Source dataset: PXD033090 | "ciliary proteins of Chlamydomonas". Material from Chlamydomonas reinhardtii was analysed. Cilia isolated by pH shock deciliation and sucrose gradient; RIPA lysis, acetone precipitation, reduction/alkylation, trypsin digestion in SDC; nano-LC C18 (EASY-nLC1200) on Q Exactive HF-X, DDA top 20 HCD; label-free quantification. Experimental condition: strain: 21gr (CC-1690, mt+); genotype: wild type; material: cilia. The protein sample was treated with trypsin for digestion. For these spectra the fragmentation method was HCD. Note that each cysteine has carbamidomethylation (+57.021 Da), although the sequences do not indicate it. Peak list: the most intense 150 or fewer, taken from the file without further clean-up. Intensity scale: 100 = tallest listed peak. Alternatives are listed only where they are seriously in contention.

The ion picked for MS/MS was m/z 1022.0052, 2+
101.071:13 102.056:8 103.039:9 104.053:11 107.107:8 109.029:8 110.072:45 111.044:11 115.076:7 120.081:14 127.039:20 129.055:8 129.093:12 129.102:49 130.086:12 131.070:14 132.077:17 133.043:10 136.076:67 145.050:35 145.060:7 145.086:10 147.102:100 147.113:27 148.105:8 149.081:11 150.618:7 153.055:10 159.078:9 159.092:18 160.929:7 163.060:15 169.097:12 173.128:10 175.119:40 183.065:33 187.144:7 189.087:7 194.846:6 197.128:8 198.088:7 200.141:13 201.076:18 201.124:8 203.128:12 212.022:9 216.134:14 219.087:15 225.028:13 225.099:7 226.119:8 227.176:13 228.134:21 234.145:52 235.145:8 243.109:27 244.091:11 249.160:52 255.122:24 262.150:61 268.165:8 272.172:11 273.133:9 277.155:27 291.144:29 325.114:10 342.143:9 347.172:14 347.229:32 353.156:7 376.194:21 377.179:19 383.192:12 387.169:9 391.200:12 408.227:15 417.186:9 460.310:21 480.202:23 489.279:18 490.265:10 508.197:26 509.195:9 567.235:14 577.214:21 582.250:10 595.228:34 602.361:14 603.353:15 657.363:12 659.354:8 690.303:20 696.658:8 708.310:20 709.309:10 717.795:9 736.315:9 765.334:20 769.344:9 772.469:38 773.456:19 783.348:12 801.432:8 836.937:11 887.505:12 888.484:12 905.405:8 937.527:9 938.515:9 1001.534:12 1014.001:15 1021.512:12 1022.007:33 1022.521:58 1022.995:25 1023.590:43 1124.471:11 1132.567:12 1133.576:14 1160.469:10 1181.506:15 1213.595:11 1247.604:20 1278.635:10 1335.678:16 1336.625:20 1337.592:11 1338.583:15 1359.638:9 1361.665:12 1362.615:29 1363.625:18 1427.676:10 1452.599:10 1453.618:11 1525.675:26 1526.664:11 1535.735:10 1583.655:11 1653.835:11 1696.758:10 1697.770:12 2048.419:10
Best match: YLNLYNDM[Oxidation]NNGILLNSR
Match probability: 0.99
Mods: oxidation on M8
Elemental formula: C88H139N25O29S
Monoisotopic mass: 2041.9891 Da
Bond coverage: 8 of 16
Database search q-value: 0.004
Matched peaks:
Imm-M: 104.053
Imm-Y: 136.076
y1+: 175.119
a2+: 249.160
y2+: 262.150
b2+: 277.155
y3+: 376.194
b3+: 391.200
y4+: 489.279
y5+: 602.361
y7+: 772.469
precursor++: 1022.007
y12-NH3+: 1359.638